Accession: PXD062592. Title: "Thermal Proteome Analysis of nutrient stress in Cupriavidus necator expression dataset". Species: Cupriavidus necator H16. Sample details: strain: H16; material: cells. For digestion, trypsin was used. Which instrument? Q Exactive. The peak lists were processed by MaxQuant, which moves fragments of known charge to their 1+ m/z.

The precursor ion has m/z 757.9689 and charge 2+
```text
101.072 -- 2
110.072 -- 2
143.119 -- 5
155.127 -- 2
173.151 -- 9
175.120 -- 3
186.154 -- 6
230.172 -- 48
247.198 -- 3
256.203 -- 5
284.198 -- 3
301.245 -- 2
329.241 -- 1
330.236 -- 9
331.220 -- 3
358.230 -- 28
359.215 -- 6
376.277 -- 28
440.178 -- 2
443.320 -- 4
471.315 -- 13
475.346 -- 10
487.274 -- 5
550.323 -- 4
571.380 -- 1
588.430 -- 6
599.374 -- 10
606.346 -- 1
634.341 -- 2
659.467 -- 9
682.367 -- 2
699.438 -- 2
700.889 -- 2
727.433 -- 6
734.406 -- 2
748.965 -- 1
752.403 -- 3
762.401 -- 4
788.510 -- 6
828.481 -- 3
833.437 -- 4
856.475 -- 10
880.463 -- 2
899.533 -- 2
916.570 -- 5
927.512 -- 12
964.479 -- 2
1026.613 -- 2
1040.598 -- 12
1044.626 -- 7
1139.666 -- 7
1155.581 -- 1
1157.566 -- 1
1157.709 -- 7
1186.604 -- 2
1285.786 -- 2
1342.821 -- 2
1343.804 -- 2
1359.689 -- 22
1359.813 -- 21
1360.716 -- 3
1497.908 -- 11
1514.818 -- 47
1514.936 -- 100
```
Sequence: (tmt)-QIQQEALVK(tmt) 99%
Modified residues: a TMT 6/10/11-plex tag on the N-terminus and a TMT 6/10/11-plex tag on K9
Backbone bonds with an ion: 8 of 8
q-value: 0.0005
Protein: RNA polymerase sigma factor RpoS (rpoS, Q0K953)
Taxon: Cupriavidus necator
Residues the ladder does not order: none
Identified fragments:
* 101.072 = imm Q
* 230.172 = intact tag
* 284.198 = int(ALV)
* 330.236 = y4²⁺
* 358.230 = b1
* 376.277 = y1
* 443.320 = a2
* 471.315 = b2
* 475.346 = y2
* 571.380 = a3
* 588.430 = y3
* 599.374 = b3
* 659.467 = y4
* 699.438 = a4
* 727.433 = b4
* 748.965 = p-H2O²⁺
* 788.510 = y5
* 828.481 = a5
* 856.475 = b5
* 916.570 = y6
* 927.512 = b6
* 1026.613 = y7-H2O
* 1040.598 = b7
* 1044.626 = y7
* 1139.666 = b8
* 1157.709 = y8
* 1514.936 = p